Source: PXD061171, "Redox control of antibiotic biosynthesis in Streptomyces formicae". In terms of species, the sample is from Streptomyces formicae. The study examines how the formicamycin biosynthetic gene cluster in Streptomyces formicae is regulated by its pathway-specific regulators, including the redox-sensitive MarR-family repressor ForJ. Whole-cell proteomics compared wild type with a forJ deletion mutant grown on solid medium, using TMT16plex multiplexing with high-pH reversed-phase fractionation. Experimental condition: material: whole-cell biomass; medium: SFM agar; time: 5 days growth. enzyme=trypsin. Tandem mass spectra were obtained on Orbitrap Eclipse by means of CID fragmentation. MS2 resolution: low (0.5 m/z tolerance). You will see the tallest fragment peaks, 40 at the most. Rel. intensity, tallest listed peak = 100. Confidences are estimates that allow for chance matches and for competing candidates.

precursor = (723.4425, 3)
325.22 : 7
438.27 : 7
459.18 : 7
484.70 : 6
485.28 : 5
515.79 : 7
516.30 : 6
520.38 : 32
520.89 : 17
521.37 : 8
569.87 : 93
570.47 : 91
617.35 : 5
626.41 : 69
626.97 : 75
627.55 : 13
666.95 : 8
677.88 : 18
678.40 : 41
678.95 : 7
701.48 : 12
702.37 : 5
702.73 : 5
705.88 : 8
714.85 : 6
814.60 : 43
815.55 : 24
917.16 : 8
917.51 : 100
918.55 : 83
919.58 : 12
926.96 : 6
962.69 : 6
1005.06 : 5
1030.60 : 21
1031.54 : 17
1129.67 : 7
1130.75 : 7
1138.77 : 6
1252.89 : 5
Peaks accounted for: 917.51: y9+; 459.18: y9++; 1030.60: y10+; 515.79: y10++; 1129.67: y11+; 677.88: y14++; 701.48: b4+; 814.60: b5+; 520.38: b8++; 1138.77: b9+; 569.87: b9++; 626.41: b10++; 485.28: b2-H2O+; 617.35: b10-H2O++; 702.37: b4+ iso1; 815.55: b5+ iso1; 1031.54: y10+ iso1
Possible peptides: {"(+304.21)-VVVVLPGAVLPGDFAIAAR": "strong"}
Cleavages seen: 5 of 18
Protein match: Phenylalanine--tRNA ligase beta subunit (pheT, A0A291Q3X9)
Species: Streptomyces formicae
Measured neutral mass: 2167.306 Da
Order not shown by the fragments: V1-V4, P6-A8, P11-R19